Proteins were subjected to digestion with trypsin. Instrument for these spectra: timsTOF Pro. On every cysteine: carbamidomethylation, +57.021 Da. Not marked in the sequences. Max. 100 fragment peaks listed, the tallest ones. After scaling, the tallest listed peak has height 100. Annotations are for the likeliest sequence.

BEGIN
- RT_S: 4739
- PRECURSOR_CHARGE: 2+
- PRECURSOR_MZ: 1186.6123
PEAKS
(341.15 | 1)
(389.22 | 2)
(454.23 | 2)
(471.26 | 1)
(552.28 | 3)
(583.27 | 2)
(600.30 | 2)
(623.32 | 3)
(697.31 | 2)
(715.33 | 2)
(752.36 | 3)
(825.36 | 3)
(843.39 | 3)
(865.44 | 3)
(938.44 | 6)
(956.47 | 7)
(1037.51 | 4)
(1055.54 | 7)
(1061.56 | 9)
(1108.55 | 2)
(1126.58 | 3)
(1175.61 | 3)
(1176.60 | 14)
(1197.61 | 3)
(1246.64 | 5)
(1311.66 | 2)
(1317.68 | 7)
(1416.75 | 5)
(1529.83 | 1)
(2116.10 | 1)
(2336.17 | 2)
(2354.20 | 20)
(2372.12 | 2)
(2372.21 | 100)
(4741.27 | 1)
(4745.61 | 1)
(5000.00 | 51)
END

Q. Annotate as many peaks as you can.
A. {"y4": 389.22, "y5 +Y": 552.28, "y6 +A": 623.32, "y7 +E": 752.36, "y8 +L": 865.44, "y10 +PV": 1061.56, "y11 +N": 1175.61, "y12 +A": 1246.64, "y13 +A": 1317.68, "y14 +V": 1416.75, "y15 +I": 1529.83, "y20": 2116.10, "b4": 471.26, "b5 +E": 600.30, "b6 +D": 715.33, "b7 +Q": 843.39, "b8 +I": 956.47, "b9 +V": 1055.54, "b10 +A": 1126.58, "b11 +A": 1197.61, "b12 +N": 1311.66, "b3-NH3": 341.15, "b4-NH3": 454.23, "b5-NH3": 583.27, "p": 2372.21}

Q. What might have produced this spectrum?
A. QQTLEDQIVAANPVLEAYGNAK
Certainty: firm, 99%